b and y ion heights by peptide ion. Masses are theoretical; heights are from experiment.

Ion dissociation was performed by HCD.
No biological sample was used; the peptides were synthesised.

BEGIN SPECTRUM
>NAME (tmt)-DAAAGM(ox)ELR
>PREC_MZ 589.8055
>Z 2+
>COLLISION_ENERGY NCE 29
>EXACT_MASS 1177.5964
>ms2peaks
175.119[0.039] y1
288.203[0.118] y2
345.197[0.026] b1
487.271[0.013] b3
558.308[1.000] b4
615.330[0.013] b5
891.408[0.026] b7
END SPECTRUM

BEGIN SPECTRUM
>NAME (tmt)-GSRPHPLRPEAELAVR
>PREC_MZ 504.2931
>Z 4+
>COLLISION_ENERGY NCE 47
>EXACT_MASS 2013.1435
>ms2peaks
175.119[1.000] y1
265.666[0.081] b3(2+)
274.187[0.058] y2
287.192[0.093] b1
345.224[0.116] y3
374.224[0.163] b2
382.722[0.349] b5(2+)
431.248[0.081] b6(2+)
452.928[0.070] b10(3+)
458.309[0.267] y4
476.607[0.035] b11(3+)
487.790[0.105] b7(2+)
519.621[0.186] b12(3+)
530.325[0.047] b3
557.316[0.291] b13(3+)
587.351[0.093] y5
625.864[0.267] y11(2+)
658.388[0.186] y6
694.394[0.081] y12(2+)
742.920[0.081] y13(2+)
764.436[0.047] b5
778.928[0.035] b12(2+)
787.431[0.093] y7
884.484[0.314] y8
END SPECTRUM

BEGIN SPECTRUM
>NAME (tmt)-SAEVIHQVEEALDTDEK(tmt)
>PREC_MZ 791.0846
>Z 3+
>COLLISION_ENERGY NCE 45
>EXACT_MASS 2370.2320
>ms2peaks
317.202[0.070] b1
376.276[0.190] y1
388.239[0.110] b2
433.750[0.150] b6(2+)
497.780[0.140] b7(2+)
505.318[0.220] y2
517.282[0.980] b3
547.314[0.020] b8(2+)
611.835[0.020] b9(2+)
616.350[1.000] b4
620.345[0.060] y3
721.393[0.100] y4
729.434[0.730] b5
836.420[0.070] y5
866.493[0.060] b6
949.504[0.030] y6
1020.541[0.030] y7
1149.584[0.010] y8
1278.626[0.010] y9
END SPECTRUM

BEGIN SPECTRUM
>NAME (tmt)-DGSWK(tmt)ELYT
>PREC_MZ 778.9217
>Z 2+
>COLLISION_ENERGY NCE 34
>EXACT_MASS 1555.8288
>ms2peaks
120.066[0.010] y1
283.129[0.030] y2
345.197[0.330] b1
402.219[0.070] b2
489.251[0.110] b3
516.798[0.210] b5(2+)
581.319[1.000] b6(2+)
637.861[0.760] b7(2+)
675.330[0.080] b4
719.393[0.530] b8(2+)
882.513[0.050] y5
1068.593[0.040] y6
1155.625[0.020] y7
1212.646[0.120] y8
END SPECTRUM

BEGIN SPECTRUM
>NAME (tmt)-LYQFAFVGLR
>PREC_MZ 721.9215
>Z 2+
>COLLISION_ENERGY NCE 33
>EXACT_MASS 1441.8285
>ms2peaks
175.119[0.730] y1
288.203[0.030] y2
343.254[1.000] b1
345.224[0.150] y3
444.293[0.090] y4
506.318[0.320] b2
591.361[0.110] y5
634.376[0.400] b3
662.398[0.200] y6
781.445[0.260] b4
809.467[0.300] y7
852.482[0.440] b5
937.525[0.330] y8
999.550[0.480] b6
1098.619[0.280] b7
1100.589[0.830] y9
1155.640[0.260] b8
1268.724[0.150] b9
END SPECTRUM

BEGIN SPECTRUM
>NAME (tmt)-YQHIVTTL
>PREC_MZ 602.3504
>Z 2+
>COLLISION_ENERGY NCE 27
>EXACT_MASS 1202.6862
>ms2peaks
233.150[0.230] y2
334.197[0.150] y3
386.221[0.990] b4(2+)
393.234[0.020] b1
433.266[0.070] y4
435.755[1.000] b5(2+)
486.279[0.700] b6(2+)
521.292[0.040] b2
536.803[0.240] b7(2+)
658.351[0.410] b3
771.435[0.370] b4
870.503[0.330] b5
971.551[0.060] b6
END SPECTRUM

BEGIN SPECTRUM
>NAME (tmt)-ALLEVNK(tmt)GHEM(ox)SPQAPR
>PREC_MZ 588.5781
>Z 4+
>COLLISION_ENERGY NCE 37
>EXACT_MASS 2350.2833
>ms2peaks
175.119[0.104] y1
272.172[0.119] y2
284.664[0.164] y5(2+)
301.207[0.090] b1
343.209[0.104] y3
414.291[0.209] b2
471.267[0.104] y4
474.294[0.328] b9(3+)
517.308[0.492] b10(3+)
527.375[0.224] b3
532.942[0.015] y12(3+)
534.748[0.060] y9(2+)
563.259[0.015] y10(2+)
566.320[0.239] b11(3+)
568.320[1.000] y5
595.331[0.090] b12(3+)
613.897[0.373] b7(2+)
627.682[0.030] b13(3+)
642.408[0.821] b8(2+)
655.352[0.373] y6
656.418[0.403] b4
670.368[0.060] b14(3+)
684.368[0.030] y16(3+)
710.937[0.164] b9(2+)
726.398[0.030] b16(3+)
741.888[0.030] y11(2+)
755.486[0.104] b5
775.459[0.075] b10(2+)
798.909[0.045] y12(2+)
802.388[0.104] y7
848.976[0.030] b11(2+)
869.529[0.030] b6
912.965[0.015] y14(2+)
931.430[0.075] y8
END SPECTRUM

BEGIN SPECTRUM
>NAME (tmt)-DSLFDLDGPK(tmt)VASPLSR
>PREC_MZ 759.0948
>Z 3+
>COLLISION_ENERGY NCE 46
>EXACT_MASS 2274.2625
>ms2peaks
175.119[0.730] y1
262.151[0.140] y2
280.164[0.080] y5(2+)
345.197[1.000] b1
375.235[0.020] y3
432.229[0.970] b2
472.288[0.340] y4
543.845[0.010] y8(2+)
545.313[0.740] b3
559.320[0.170] y5
592.372[0.060] y9(2+)
620.882[0.470] y10(2+)
630.357[0.230] y6
678.396[0.020] y11(2+)
692.382[0.230] b4
729.425[0.160] y7
734.938[0.030] y12(2+)
773.930[0.090] b10(2+)
807.409[0.970] b5
823.464[0.030] b11(2+)
920.493[0.070] b6
1035.520[0.260] b7
1092.541[0.080] b8
1240.757[0.080] y10
1355.784[0.020] y11
END SPECTRUM

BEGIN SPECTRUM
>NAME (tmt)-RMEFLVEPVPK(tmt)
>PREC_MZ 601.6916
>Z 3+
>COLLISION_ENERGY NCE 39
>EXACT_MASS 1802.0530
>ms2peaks
237.168[0.100] y2(2+)
323.681[0.090] b3(2+)
376.276[0.140] y1
386.271[0.020] b1
397.215[0.100] b4(2+)
453.757[0.250] b5(2+)
473.328[1.000] y2
503.291[0.180] b6(2+)
567.813[0.280] b7(2+)
572.397[0.040] y3
616.339[0.150] b8(2+)
646.354[0.020] b3
665.873[0.020] b9(2+)
669.450[0.110] y4
793.423[0.040] b4
798.492[0.010] y5
906.507[0.080] b5
1005.575[0.030] b6
1134.618[0.050] b7
END SPECTRUM

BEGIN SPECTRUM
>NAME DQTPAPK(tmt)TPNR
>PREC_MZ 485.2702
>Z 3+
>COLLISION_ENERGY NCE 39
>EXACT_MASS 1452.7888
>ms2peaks
175.119[0.190] y1
244.093[0.420] b2
345.140[0.050] b3
386.215[0.100] y3
422.764[0.020] y5(2+)
471.290[0.830] y6(2+)
487.262[0.020] y4
506.809[0.270] y7(2+)
555.335[1.000] y8(2+)
605.859[0.160] y9(2+)
941.573[0.060] y6
END SPECTRUM

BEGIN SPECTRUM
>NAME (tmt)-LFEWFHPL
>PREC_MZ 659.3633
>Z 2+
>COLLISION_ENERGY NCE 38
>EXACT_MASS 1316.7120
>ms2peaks
229.155[1.000] y2
257.145[0.030] y4(2+)
343.254[0.170] b1
366.214[0.060] y3
490.323[0.110] b2
545.290[0.040] b6(2+)
593.816[0.010] b7(2+)
619.365[0.650] b3
805.445[0.720] b4
952.513[0.520] b5
1089.572[0.050] b6
END SPECTRUM

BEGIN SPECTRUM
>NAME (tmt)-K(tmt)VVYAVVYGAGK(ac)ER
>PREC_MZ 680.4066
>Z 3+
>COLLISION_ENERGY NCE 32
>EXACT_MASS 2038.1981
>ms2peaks
175.119[0.100] y1
294.218[0.040] b1(2+)
304.162[0.020] y2
343.752[0.180] b2(2+)
393.286[0.400] b3(2+)
411.709[0.050] y7(2+)
461.243[0.010] y8(2+)
474.267[0.010] y3
474.818[0.360] b4(2+)
510.336[0.870] b5(2+)
531.289[0.090] y4
559.871[1.000] b6(2+)
587.428[0.030] b1
602.326[0.080] y5
609.405[0.590] b7(2+)
659.347[0.400] y6
686.497[0.020] b2
690.936[0.120] b8(2+)
719.447[0.110] b9(2+)
754.966[0.040] b10(2+)
785.565[0.030] b3
822.410[0.520] y7
921.479[0.270] y8
933.050[0.020] b13(2+)
948.628[0.020] b4
1019.665[0.070] b5
1020.547[0.090] y9
1091.584[0.090] y10
1118.734[0.060] b6
1217.802[0.030] b7
1254.648[0.090] y11
1353.716[0.040] y12
END SPECTRUM

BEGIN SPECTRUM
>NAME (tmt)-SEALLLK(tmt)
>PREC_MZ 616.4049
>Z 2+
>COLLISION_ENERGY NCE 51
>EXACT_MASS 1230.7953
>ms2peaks
317.202[0.290] b1
376.276[0.250] y1
446.245[1.000] b2
489.360[0.090] y2
517.282[0.850] b3
630.366[0.380] b4
743.450[0.050] b5
END SPECTRUM

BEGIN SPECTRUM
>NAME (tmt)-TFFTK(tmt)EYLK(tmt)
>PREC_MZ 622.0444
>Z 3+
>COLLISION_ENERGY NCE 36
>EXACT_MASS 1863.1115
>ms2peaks
331.218[0.660] b1
376.276[0.850] y1
478.286[0.400] b2
489.360[0.510] y2
542.334[0.280] b5(2+)
569.865[0.320] y5(2+)
606.855[0.820] b6(2+)
620.389[0.430] y6(2+)
625.355[0.320] b3
652.423[0.660] y3
688.387[0.630] b7(2+)
693.924[0.620] y7(2+)
726.402[0.210] b4
744.929[0.470] b8(2+)
767.458[1.000] y8(2+)
781.466[0.460] y4
1083.660[0.110] b5
1138.724[0.050] y5
1212.703[0.070] b6
1239.771[0.080] y6
1375.766[0.100] b7
1386.840[0.020] y7
1488.850[0.030] b8
END SPECTRUM